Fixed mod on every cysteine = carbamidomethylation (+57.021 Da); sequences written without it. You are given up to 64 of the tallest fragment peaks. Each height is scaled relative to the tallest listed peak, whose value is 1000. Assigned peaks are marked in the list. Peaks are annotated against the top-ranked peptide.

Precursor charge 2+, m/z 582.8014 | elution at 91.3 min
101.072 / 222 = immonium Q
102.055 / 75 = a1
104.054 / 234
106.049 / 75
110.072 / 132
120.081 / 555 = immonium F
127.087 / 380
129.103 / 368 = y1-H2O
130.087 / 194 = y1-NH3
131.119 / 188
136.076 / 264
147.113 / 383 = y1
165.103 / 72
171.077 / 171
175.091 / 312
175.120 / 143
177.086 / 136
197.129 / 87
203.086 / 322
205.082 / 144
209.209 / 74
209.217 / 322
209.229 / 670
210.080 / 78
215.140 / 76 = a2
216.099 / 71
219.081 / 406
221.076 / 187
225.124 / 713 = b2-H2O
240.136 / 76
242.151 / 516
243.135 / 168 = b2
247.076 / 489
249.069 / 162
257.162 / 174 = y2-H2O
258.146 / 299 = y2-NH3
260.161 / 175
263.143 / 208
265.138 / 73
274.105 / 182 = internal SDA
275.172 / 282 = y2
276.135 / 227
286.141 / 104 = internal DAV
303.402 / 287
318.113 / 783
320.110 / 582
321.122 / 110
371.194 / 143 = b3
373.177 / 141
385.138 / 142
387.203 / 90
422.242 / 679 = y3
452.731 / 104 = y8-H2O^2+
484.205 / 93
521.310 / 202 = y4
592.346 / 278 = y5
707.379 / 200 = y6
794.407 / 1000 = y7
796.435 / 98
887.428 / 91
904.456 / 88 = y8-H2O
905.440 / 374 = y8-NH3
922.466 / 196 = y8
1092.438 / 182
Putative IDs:
- (ac)-SLQSDAVFQK (prob. 99%)
Theoretical neutral mass: 1163.5823 Da
Bond coverage: 8 of 9
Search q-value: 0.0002
Protein: GEO07753p1 (Dmel\CG11151, Q9VY92)
Protein positions: 2-11
Taxon: Drosophila melanogaster
Order not fixed by the main ion series: S1-L2

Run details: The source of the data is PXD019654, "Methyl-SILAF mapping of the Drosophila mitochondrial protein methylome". organism=Drosophila melanogaster. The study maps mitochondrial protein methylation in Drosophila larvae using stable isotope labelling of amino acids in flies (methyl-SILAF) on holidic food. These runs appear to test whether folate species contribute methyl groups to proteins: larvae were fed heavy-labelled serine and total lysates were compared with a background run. Proteolytic enzyme: trypsin. These are HCD spectra.